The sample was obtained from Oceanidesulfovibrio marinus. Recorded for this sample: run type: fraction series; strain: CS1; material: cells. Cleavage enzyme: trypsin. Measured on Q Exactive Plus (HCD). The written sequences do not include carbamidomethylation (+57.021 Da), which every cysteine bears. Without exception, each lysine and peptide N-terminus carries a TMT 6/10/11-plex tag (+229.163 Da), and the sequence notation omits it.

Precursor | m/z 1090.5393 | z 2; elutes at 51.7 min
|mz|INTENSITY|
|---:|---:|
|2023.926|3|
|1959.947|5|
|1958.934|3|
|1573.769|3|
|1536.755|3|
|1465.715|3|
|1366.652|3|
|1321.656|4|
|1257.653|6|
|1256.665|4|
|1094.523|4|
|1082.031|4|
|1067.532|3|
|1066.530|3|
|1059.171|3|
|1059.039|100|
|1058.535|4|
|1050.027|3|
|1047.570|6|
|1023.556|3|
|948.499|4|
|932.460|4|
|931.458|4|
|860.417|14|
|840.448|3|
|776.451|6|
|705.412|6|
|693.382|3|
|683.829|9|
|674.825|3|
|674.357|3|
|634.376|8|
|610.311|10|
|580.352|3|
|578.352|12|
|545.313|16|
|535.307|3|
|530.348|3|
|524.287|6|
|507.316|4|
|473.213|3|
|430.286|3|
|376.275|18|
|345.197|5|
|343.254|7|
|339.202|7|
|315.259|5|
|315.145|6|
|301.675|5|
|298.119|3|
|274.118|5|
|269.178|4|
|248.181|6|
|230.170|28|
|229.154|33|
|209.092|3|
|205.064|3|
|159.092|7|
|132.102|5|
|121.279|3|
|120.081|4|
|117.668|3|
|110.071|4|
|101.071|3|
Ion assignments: y1+ at 376.275 | y2+ at 507.316 | y3+ at 578.352 | y4+ at 693.382 | y5+ at 840.448 | b1+ at 343.254 | b2+ at 430.286 | b3+ at 545.313 | b4+ at 674.357 | b6+ at 860.417 | b7+ at 931.458 | b8+ at 1094.523 | a1+ at 315.259 | a8+ at 1066.530 | prec-CH4SO++ at 1058.535 | prec-NH3++ at 1082.031 | F immonium at 120.081 | cleaved tag at 230.170 | b7+ iso1 at 932.460 | a8+ iso1 at 1067.532
Putative IDs:
1) LSDEADAYM[+15.9949]VFDAMK, probability 0.99
Calculated mass: 2179.0583 Da
Precursor error: +2.6 ppm
Explained intensity: 32%
Bonds covered: 12 of 14
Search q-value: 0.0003
From protein: DNA-binding protein (DQK91_02455, A0A6P1ZLI1)
Neutral mass: 2179.064 Da
Residues the ladder does not order: A5-D6, M9-V10